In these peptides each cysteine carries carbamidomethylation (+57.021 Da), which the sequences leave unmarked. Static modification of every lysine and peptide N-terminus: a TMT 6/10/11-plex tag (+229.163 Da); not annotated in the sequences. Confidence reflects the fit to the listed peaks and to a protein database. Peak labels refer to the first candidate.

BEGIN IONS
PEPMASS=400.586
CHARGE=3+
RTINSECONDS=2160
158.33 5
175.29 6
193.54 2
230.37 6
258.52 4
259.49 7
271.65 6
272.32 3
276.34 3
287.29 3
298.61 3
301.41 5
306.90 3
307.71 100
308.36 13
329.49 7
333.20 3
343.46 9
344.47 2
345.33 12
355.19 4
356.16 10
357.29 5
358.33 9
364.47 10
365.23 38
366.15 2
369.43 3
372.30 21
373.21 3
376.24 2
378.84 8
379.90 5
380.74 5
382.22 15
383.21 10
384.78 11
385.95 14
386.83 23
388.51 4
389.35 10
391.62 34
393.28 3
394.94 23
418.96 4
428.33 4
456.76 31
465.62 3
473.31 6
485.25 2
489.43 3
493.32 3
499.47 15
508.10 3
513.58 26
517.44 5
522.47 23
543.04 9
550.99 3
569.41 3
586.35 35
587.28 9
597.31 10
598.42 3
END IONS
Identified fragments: 175.29 = y1, 345.33 = y3, 473.31 = y4, 499.47 = b2, 307.71 = b3(2+), 364.47 = b4(2+), 456.76 = b6(2+), 513.58 = b7(2+), 597.31 = b3-NH3, 358.33 = a1, 586.35 = y5 or a3, 394.94 = prec-H2O(3+), 598.42 = b3-NH3 iso1
Match: RLDLQGIR 0.99
Monoisotopic mass: 1198.7349 Da
Explained intensity: 43%
Cleavages seen: 6 of 7
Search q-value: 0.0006
From protein: Tetratricopeptide repeat protein 17 (TTC17, Q96AE7)
Species: Homo sapiens

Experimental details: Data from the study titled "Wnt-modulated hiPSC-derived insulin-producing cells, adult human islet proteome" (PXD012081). The origin of the sample is Homo sapiens. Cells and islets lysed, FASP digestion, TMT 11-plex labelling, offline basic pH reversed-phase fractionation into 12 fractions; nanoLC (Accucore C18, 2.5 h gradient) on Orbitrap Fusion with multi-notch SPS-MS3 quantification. Sample conditions: run type: fraction series; material: hiPSC-derived pancreatic endocrine cells and adult pancreatic islets (mixed in TMT pool); extract: basic pH reversed-phase peptide fraction. Proteolytic enzyme: trypsin. Instrument: Orbitrap Fusion; fragmentation: CID. Low-resolution MS/MS; allow 0.5 m/z on fragment masses.